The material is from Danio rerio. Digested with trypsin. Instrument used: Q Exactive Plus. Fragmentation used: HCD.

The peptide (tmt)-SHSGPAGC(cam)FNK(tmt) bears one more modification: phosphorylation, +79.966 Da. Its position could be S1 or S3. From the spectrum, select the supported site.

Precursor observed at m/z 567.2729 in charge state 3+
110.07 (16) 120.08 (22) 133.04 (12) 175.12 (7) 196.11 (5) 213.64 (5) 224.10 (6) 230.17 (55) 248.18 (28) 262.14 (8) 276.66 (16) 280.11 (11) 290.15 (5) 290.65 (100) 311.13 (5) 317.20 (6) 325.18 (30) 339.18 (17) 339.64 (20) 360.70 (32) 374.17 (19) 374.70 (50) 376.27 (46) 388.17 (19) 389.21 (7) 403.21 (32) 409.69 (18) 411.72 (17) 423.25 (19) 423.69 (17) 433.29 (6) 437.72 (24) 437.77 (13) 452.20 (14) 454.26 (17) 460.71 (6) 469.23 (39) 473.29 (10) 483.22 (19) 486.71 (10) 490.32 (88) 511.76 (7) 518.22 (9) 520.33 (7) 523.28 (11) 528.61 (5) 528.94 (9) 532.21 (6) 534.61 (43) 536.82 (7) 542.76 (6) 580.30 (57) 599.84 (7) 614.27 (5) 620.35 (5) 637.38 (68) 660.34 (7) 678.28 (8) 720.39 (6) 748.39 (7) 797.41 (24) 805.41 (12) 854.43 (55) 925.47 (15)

A modification at S3 accounts for b1 at 317.20 and b2 at 454.26, whereas one at S1 does not. Modified at S3: (tmt)-SHS(ph)GPAGC(cam)FNK(tmt).

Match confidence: 98%
Ion assignments:
290.65 → b4-H3PO4^2
490.32 → y2
637.38 → y3
580.30 → b4-H3PO4
854.43 → y5
230.17 → whole tag
374.70 → b6-H3PO4^2
376.27 → y1
534.61 → precursor-H3PO4^3
403.21 → b7-H3PO4^2
797.41 → y4
120.08 → immonium F
339.64 → b4^2
388.17 → b5^2
483.22 → b8-H3PO4^2
339.18 → b5-H3PO4^2
423.69 → b6^2
454.26 → b2
110.07 → immonium H
925.47 → y6
452.20 → b7^2
133.04 → immonium C(cam)
805.41 → b7-H3PO4
523.28 → b3-H3PO4
473.29 → y2-NH3
262.14 → b3-H3PO4^2
678.28 → b4
511.76 → y7^2
748.39 → b6-H3PO4
317.20 → b1
532.21 → b8^2
311.13 → b3^2
620.35 → y3-NH3